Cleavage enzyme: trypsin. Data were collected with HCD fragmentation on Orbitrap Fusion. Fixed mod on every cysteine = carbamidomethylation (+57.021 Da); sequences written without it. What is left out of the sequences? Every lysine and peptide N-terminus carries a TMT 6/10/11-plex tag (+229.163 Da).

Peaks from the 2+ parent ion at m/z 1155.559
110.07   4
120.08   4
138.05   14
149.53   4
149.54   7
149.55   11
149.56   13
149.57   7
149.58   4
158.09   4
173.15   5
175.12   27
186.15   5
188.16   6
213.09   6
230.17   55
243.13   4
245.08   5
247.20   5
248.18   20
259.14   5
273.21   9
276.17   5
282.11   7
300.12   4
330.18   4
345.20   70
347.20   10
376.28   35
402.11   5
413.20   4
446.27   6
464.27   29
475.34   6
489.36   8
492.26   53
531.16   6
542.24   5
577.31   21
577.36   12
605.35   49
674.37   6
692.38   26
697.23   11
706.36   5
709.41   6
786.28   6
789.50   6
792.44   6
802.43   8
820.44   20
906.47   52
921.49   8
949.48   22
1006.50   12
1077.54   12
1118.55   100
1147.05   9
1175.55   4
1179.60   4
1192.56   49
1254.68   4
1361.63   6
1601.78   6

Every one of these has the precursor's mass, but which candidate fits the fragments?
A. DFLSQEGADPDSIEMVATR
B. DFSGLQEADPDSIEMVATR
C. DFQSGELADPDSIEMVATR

The answer is A.

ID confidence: 99%
Matched peaks:
| m/z | ion |
|---|---|
| 120.08 | F immonium |
| 158.09 | y1-17 |
| 175.12 | y1 |
| 213.09 | DP internal |
| 230.17 | cleaved tag |
| 243.13 | IE internal |
| 259.14 | y2-17 |
| 276.17 | y2 |
| 282.11 | PDS-18 internal |
| 300.12 | PDS internal |
| 330.18 | y3-17 |
| 345.20 | b1 |
| 347.20 | y3 |
| 413.20 | PDSI internal |
| 446.27 | y4 |
| 464.27 | a2 |
| 492.26 | b2 |
| 542.24 | PDSIE internal |
| 577.31 | y5 |
| 577.36 | a3 |
| 605.35 | b3 |
| 674.37 | b4-18 |
| 692.38 | b4 |
| 706.36 | y6 |
| 792.44 | a5 |
| 802.43 | b5-18 |
| 820.44 | b5 |
| 906.47 | y8 |
| 921.49 | a6 |
| 949.48 | b6 |
| 1006.50 | b7 |
| 1077.54 | b8 |
| 1118.55 | y10 |
| 1147.05 | p-17^2+ |
| 1175.55 | b9-17 |
| 1192.56 | b9 |
| 1361.63 | y13 |